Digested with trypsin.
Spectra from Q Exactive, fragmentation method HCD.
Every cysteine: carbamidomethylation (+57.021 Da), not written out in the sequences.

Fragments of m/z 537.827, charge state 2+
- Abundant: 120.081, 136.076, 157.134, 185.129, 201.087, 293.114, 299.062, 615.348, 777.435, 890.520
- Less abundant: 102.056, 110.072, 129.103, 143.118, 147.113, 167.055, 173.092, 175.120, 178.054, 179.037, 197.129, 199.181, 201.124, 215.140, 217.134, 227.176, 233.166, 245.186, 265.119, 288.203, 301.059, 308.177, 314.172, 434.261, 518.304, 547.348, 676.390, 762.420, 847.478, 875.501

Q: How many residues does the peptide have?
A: It contains 10 residues.

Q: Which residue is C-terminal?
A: K = lysine.

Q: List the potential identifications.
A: ALLTELSTVK
Confidence: near certain, 99%

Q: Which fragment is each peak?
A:
mz,ion
147.113,y1
434.261,y4
547.348,y5
676.390,y6
777.435,y7
890.520,y8
185.129,b2
129.103,y1-H2O
157.134,a2
102.056,Imm-E

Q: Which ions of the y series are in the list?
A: y1, y4, y5, y6, y7 and y8.

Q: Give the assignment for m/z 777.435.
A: m/z 777.435 is y7: the last 7 residues (TELSTVK), charge 1+.

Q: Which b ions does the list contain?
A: b2.

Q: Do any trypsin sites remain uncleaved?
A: Zero.